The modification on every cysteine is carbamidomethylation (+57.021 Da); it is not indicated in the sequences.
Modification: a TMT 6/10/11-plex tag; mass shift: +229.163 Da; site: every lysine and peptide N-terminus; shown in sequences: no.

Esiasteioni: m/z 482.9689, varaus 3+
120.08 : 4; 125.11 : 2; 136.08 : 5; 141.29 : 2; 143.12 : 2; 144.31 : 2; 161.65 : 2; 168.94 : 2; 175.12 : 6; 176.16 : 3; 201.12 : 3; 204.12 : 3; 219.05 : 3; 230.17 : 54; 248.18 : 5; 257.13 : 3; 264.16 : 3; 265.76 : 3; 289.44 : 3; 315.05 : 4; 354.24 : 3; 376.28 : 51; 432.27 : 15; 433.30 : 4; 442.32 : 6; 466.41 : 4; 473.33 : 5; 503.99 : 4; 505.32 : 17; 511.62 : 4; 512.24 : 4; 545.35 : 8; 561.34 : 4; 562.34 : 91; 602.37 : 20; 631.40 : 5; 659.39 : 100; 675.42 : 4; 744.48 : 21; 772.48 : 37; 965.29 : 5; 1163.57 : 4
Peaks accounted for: 376.28 (y1) | 505.32 (y2) | 562.34 (y3) | 675.42 (y4) | 432.27 (b2) | 545.35 (b3) | 602.37 (b4) | 659.39 (b5) | 772.48 (b6) | 631.40 (a5) | 744.48 (a6) | 230.17 (whole tag)
ID: TTIGGLLGEK 0.99
Modified residues: only the fixed ones
Formula: C59[13C]8H117N13[15N]2O19
Monoisotopic mass: 1445.8859 Da
Source protein: HEAT repeat-containing protein 5A (HEATR5A, Q86XA9)
Residues: 361-370
Taxon: Homo sapiens
Precursor neutral mass: 1445.885 Da
Order not fixed by the main ion series: T1-T2

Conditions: Species: Homo sapiens. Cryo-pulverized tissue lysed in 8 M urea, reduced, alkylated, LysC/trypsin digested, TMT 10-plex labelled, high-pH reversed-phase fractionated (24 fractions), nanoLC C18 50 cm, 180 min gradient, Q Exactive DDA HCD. Recorded for this sample: material: lung tissue; clinical group: never-smoker lung adenocarcinoma without EGFR or ALK alteration; extract: tryptic peptides, high-pH reversed-phase fraction, global proteome; fraction: 12. Digestion enzyme: trypsin. The measurements used Q Exactive as the mass spectrometer and HCD for fragmentation.